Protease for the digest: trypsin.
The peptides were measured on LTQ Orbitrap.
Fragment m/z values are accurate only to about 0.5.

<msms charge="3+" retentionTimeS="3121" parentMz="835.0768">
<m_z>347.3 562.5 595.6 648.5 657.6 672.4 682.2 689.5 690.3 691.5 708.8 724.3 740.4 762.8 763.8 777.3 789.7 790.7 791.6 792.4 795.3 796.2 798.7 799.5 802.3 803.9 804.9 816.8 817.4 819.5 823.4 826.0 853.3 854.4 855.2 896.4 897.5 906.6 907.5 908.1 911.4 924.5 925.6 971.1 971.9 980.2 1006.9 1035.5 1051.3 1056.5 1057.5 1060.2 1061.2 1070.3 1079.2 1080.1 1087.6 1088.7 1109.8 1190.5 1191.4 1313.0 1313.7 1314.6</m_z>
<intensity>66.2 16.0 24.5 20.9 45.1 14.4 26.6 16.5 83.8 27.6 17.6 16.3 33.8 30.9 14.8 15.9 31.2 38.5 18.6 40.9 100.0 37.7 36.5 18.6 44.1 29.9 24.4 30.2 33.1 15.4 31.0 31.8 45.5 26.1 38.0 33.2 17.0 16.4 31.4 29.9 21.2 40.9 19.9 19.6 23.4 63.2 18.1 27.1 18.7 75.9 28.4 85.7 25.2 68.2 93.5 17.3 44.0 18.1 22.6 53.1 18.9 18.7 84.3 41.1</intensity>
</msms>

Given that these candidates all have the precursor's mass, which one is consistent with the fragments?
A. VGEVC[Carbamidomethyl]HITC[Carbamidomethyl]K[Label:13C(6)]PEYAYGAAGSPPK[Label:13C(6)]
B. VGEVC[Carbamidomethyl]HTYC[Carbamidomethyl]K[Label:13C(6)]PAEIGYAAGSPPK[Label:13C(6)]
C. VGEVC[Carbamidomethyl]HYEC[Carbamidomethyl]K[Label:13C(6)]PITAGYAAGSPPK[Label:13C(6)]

A.

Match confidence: secure
Fragment assignments:
347.3: y3
657.6: y13++
672.4: y8-H2O
682.2: b6
690.3: y8
691.5: y8 isotope
708.8: b12++
724.3: y14++
740.4: y20+++
777.3: b7-H2O or y21-H2O+++
790.7: b13++
795.3: b7
796.2: b7 isotope
802.3: y22+++
826.0: b14++
853.3: y9
854.4: y9 isotope
855.2: y16++
896.4: b8
897.5: b8 isotope
907.5: b15++
911.4: y17++
924.5: y10
925.6: y10 isotope
980.2: y18++
1006.9: b18++
1035.5: b19++
1056.5: b9
1057.5: b9 isotope
1060.2: y19++
1079.2: b20++
1087.6: y11
1088.7: y11 isotope
1109.8: y20++
1190.5: b10
1191.4: b10 isotope
1313.7: y13
1314.6: y13 isotope